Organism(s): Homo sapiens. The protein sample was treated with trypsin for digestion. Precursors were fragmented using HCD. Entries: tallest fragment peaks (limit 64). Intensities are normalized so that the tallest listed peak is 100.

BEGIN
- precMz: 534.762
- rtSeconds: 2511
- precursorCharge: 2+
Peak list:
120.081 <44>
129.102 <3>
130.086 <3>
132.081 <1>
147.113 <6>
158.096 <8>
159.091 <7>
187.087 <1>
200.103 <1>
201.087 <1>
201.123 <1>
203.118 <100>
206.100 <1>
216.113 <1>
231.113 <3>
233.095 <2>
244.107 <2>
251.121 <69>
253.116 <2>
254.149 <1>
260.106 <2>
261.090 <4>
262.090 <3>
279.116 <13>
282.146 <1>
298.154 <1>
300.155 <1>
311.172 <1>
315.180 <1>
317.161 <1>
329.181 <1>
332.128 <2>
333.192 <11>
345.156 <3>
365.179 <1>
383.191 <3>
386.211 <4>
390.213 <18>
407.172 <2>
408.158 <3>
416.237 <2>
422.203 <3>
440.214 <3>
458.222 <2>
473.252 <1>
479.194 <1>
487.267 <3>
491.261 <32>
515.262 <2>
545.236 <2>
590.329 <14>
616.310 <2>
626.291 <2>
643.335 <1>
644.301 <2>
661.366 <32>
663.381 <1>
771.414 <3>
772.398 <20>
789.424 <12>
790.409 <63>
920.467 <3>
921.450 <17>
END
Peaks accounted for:
147.113 y1 +K
333.192 y2 +W
390.213 y3 +G
491.261 y4 +T
590.329 y5 +V
661.366 y6 +A
790.409 y7 +Q[Deamidated]
921.450 y8 +M
279.116 b2 +FM
408.158 b3 +Q[Deamidated]
479.194 b4 +A
129.102 y1-H2O
130.086 y1-NH3
315.180 y2-H2O
473.252 y4-H2O
772.398 y7-H2O
251.121 a2
201.087 internal-Q[Deamidated]A
201.123 internal-VT
216.113 internal-GW-CO
233.095 internal-MQ[Deamidated]-CO
244.107 internal-GW
261.090 internal-MQ[Deamidated]
300.155 internal-Q[Deamidated]AV
329.181 internal-AVTG
332.128 internal-MQ[Deamidated]A
345.156 internal-TGW
120.081 imm. F
159.091 imm. W
Best hit: FMQ[Deamidated]AVTGWK
P(correct): 0.99
Elemental formula: C50H73N11O13S
Calculated monoisotopic mass: 1067.5110 Da
Species: Homo sapiens
Measured neutral mass: 1067.509 Da
Residues the ladder does not order: none